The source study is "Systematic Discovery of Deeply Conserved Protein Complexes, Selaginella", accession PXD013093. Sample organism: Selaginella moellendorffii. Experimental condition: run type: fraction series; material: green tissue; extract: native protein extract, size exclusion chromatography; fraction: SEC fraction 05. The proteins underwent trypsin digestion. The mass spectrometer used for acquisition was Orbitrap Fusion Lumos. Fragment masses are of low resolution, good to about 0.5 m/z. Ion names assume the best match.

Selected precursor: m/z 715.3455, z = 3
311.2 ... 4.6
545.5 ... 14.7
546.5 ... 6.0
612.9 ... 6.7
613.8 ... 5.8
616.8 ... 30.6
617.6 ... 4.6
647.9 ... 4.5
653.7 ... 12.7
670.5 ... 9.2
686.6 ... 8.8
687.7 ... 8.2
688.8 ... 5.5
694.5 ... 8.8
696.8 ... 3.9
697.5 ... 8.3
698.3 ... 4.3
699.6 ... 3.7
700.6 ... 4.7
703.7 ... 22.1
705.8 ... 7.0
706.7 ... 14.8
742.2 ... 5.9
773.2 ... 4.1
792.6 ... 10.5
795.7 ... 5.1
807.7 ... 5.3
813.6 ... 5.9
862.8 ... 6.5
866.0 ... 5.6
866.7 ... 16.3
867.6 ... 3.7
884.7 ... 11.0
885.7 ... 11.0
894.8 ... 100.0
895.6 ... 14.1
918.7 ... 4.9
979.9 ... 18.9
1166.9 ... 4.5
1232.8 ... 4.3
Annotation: 706.7 y12++, 742.2 y13++ +A, 792.6 y14++ +T, 866.0 y15++ +M[Oxidation], 894.8 y16++ +G, 979.9 y18++ +GL, 697.5 y12-H2O++, 885.7 y16-H2O++, 653.7 y18+++ or y11-H2O++
Interpretation: ADGLGM[Oxidation]TASIVDPDKFEFSK (confidence 90%)
PTMs: oxidation on M6
Theoretical neutral mass: 2143.0143 Da
Error: +0.2 ppm
Explained intensity: 43%
Backbone bonds with an ion: 6 of 19
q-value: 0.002